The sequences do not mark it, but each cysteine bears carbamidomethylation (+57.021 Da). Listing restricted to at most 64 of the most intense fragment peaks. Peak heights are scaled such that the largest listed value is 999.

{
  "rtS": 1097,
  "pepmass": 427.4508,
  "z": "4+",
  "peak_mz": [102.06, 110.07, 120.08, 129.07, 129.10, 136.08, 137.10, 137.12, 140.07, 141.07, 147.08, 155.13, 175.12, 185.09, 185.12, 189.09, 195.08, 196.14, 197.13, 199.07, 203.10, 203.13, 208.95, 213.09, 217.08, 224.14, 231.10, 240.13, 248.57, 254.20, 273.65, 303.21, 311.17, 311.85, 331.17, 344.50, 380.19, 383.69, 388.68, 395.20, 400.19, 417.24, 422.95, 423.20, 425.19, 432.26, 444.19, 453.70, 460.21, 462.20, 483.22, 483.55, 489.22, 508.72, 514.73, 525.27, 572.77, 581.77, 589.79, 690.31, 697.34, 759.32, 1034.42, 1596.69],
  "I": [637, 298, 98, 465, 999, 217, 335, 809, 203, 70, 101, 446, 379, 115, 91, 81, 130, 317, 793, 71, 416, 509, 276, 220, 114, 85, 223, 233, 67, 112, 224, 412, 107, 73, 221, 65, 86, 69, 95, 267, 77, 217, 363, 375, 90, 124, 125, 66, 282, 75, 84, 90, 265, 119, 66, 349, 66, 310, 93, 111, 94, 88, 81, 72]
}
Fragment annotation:
- y1, 175.12
- y2, 303.21
- y3, 432.26
- y4 2+, 273.65
- y5 2+, 331.17
- y6 2+, 388.68
- y9 2+, 581.77
- y11 3+, 460.21
- y12 3+, 489.22
- y6-NH3, 759.32
- y7-H2O 2+, 444.19
- y8-H2O 2+, 508.72
- y9-H2O 2+, 572.77
- b2-H2O, 224.14
- b3-H2O, 311.17
- b9-H2O 2+, 514.73
- parent-H2O 4+, 422.95
- parent-NH3 4+, 423.20
- imm. E, 102.06
Candidate: QISSEKEEDDNEKR
Match probability: 99%
Formula: C67H111N21O31; Theoretical neutral mass: 1705.7755 Da; Error: -0.8 ppm; Intensity explained: 31%; Protein's organism: Homo sapiens; Neutral mass: 1705.774 Da

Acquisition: Species: Homo sapiens. Fragmentation mode: HCD.